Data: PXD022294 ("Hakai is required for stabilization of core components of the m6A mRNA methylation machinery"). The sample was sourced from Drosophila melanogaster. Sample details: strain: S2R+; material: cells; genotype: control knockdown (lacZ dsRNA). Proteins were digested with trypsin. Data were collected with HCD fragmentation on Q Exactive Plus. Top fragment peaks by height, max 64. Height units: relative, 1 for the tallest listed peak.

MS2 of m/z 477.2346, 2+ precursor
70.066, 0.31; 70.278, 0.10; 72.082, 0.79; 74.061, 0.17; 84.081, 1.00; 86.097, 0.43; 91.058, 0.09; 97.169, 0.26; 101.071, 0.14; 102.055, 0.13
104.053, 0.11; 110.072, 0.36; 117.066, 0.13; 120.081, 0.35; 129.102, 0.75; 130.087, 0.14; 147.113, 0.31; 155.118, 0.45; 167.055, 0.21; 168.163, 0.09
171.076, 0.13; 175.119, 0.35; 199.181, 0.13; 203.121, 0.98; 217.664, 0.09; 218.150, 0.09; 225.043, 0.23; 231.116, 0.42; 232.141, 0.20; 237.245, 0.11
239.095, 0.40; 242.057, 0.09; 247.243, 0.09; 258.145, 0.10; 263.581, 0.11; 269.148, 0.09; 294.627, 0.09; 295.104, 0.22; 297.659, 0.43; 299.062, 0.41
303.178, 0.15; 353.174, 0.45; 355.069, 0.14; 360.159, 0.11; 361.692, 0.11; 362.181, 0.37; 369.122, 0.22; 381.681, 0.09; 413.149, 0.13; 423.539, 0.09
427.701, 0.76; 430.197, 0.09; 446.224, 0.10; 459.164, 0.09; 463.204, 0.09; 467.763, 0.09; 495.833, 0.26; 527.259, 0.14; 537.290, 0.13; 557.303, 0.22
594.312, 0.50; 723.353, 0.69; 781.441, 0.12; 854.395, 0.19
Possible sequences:
#1 VMEGPHAGR [very high]
PTMs: none
Elemental formula: C39H64N14O12S
Monoisotopic mass: 952.4549 Da
Precursor mass error: -0.2 ppm
Share of listed intensity explained: 46%
Backbone bonds with an ion: 7 of 8
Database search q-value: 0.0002
Protein's organism: Drosophila melanogaster
Ion assignments:
70.066, 0.31 (imm(P)); 70.278, 0.10 (?); 72.082, 0.79 (imm(V)); 74.061, 0.17 (?); 84.081, 1.00 (?); 86.097, 0.43 (?); 91.058, 0.09 (?); 97.169, 0.26 (?); 101.071, 0.14 (?); 102.055, 0.13 (imm(E))
104.053, 0.11 (imm(M)); 110.072, 0.36 (imm(H)); 117.066, 0.13 (?); 120.081, 0.35 (?); 129.102, 0.75 (?); 130.087, 0.14 (?); 147.113, 0.31 (?); 155.118, 0.45 (?); 167.055, 0.21 (?); 168.163, 0.09 (?)
171.076, 0.13 (?); 175.119, 0.35 (y_1+); 199.181, 0.13 (?); 203.121, 0.98 (a_2+); 217.664, 0.09 (?); 218.150, 0.09 (?); 225.043, 0.23 (?); 231.116, 0.42 (b_2+); 232.141, 0.20 (y_2+); 237.245, 0.11 (?)
239.095, 0.40 (?); 242.057, 0.09 (?); 247.243, 0.09 (?); 258.145, 0.10 (?); 263.581, 0.11 (?); 269.148, 0.09 (y_5++); 294.627, 0.09 (?); 295.104, 0.22 (?); 297.659, 0.43 (y_6++); 299.062, 0.41 (?)
303.178, 0.15 (y_3+); 353.174, 0.45 (y_7-H2O++); 355.069, 0.14 (?); 360.159, 0.11 (b_3+); 361.692, 0.11 (?); 362.181, 0.37 (y_7++); 369.122, 0.22 (?); 381.681, 0.09 (?); 413.149, 0.13 (?); 423.539, 0.09 (?)
427.701, 0.76 (y_8++); 430.197, 0.09 (?); 446.224, 0.10 (?); 459.164, 0.09 (?); 463.204, 0.09 (?); 467.763, 0.09 (?); 495.833, 0.26 (?); 527.259, 0.14 (?); 537.290, 0.13 (y_5+); 557.303, 0.22 (?)
594.312, 0.50 (y_6+); 723.353, 0.69 (y_7+); 781.441, 0.12 (?); 854.395, 0.19 (y_8+)